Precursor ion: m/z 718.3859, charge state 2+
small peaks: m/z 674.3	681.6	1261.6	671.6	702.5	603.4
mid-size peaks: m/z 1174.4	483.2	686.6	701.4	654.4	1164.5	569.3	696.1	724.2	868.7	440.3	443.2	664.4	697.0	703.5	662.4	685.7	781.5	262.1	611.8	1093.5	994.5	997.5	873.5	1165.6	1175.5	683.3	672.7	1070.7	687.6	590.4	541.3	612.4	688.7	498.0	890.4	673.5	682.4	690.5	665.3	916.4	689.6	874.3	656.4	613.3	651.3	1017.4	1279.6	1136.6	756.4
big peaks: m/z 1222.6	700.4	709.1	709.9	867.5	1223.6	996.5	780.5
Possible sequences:
- GRPEESPAAVVAPR	confident
Monoisotopic mass: 1434.7579 Da; Precursor mass error: -0.5 ppm; Matched intensity: 43%; Bond coverage: 11 of 13; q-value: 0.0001; Observed mass: 1434.757 Da; Stretches of unproven order: G1-R2, P3-E4
Matched peaks: 440.3 = b4+, 541.3 = y5+, 569.3 = b5+, 611.8 = y12++, 612.4 = y6+, 656.4 = b6+, 683.3 = y7+, 709.1 = precursor-H2O++, 780.5 = y8+, 781.5 = y8+ 13C, 867.5 = y9+, 994.5 = b10+, 996.5 = y10+, 997.5 = y10+ 13C, 1093.5 = b11+, 1136.6 = a12+, 1164.5 = b12+, 1165.6 = b12+ 13C, 1222.6 = y12+, 1223.6 = y12+ 13C, 1261.6 = b13+

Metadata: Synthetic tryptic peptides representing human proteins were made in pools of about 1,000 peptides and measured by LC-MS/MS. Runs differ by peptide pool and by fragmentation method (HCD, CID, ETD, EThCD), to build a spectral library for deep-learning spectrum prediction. Measured on Orbitrap Fusion ETD (CID). The fragment scans are low resolution (about ±0.5 m/z). Sample: chemically synthesised peptides.